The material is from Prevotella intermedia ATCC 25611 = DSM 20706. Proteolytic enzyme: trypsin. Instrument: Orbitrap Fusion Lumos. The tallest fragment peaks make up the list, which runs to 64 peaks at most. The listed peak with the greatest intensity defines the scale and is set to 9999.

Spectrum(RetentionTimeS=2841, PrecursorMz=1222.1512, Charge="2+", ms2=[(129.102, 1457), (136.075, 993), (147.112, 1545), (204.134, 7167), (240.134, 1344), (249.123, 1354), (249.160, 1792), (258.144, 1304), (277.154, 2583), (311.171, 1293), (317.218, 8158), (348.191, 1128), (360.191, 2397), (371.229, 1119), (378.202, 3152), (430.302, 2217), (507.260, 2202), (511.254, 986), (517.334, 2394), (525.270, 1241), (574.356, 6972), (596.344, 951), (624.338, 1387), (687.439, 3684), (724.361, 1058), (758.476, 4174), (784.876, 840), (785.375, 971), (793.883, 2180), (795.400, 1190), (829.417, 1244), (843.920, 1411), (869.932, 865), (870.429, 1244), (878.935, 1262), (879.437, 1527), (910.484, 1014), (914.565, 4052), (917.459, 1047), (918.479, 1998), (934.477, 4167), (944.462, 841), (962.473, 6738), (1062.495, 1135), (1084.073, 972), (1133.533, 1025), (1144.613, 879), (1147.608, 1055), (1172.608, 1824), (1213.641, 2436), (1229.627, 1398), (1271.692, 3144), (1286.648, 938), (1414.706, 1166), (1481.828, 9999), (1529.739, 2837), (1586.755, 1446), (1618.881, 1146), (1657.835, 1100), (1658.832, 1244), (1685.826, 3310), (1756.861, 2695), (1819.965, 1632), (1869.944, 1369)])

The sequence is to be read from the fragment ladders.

A neutral mass of 2442.288 Da follows from the precursor at m/z 1222.1512 with charge 2+.

Stepping through the y ions from the C-terminus, beginning from water plus a proton (19.018):
y1 147.112: +128.094 = K
y2 204.134: +57.022 = G
y3 317.218: +113.084 = L/I
y4 430.302: +113.084 = L/I
y5 517.334: +87.032 = S
y6 574.356: +57.022 = G
y7 687.439: +113.083 = L/I
y8 758.476: +71.037 = A
y 914.565: +156.089 = maybe R, or G + V; order not shown
y 1271.692: +357.127 = an open gap
y 1481.828: +210.136 = maybe L/I + P; order not shown
y 1618.881: +137.053 = H
y 1819.965: +201.084 = maybe N + S; order not shown
How far from the last y ion to MH+? 623.33 = an open gap

Take a proton (1.007) as the start and read the b series from the N-terminus:
b2 277.154: +276.147 = maybe L/I + Y; order not shown
b3 378.202: +101.048 = T
b4 525.270: +147.068 = F
b5 624.338: +99.068 = V
b 962.473: +338.135 = an open gap
b 1172.608: +210.135 = maybe L/I + P; order not shown
b 1229.627: +57.019 = G
b 1286.648: +57.021 = G
b 1414.706: +128.058 = Q
b 1529.739: +115.033 = D
b 1586.755: +57.016 = G
b 1685.826: +99.071 = V
b 1756.861: +71.035 = A
b 1869.944: +113.083 = L/I

Reading, N- to C-terminus: (276.147 Da)TFV(201.084 Da)H(210.135 Da)GGQDGVALGSLLGK (unresolved stretches are given as masses). L = Leu or Ile.

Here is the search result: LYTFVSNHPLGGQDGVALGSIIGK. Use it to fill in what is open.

276.147 Da is LY, whose residues add up to 276.147.
201.084 Da is SN, whose residues add up to 201.075.
210.135 Da is PL, whose residues add up to 210.137.
Peptide mass: 2442.291 Da (calculated).

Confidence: near certain, 99%
Matched peaks: 129.102 = y1-H2O, 136.075 = immonium Y, 147.112 = y1, 204.134 = y2, 240.134 = internal-LGS-H2O, 249.123 = internal-TF, 249.160 = a2, 258.144 = internal-LGS, 277.154 = b2, 317.218 = y3, 348.191 = internal-TFV, 360.191 = b3-H2O, 371.229 = internal-LGSI, 378.202 = b3, 430.302 = y4, 507.260 = b4-H2O, 511.254 = internal-YTFV, 517.334 = y5, 525.270 = b4, 574.356 = y6, 596.344 = a5, 624.338 = b5, 687.439 = y7, 758.476 = y8, 784.876 = b15-H2O 2+, 785.375 = b15-NH3 2+, 793.883 = b15 2+, 869.932 = b17-H2O 2+, 870.429 = b17-NH3 2+, 878.935 = b17 2+, 879.437 = b17 2+ M+1, 910.484 = y19 2+, 914.565 = y10, 934.477 = a8, 944.462 = b8-H2O, 962.473 = b8, 1084.073 = y22 2+, 1144.613 = a10, 1172.608 = b10, 1213.641 = p-NH3 2+, 1229.627 = b11, 1271.692 = y14, 1286.648 = b12, 1414.706 = b13, 1481.828 = y16, 1529.739 = b14, 1586.755 = b15, 1618.881 = y17, 1657.835 = a16, 1658.832 = a16 M+1, 1685.826 = b16, 1756.861 = b17, 1819.965 = y19, 1869.944 = b18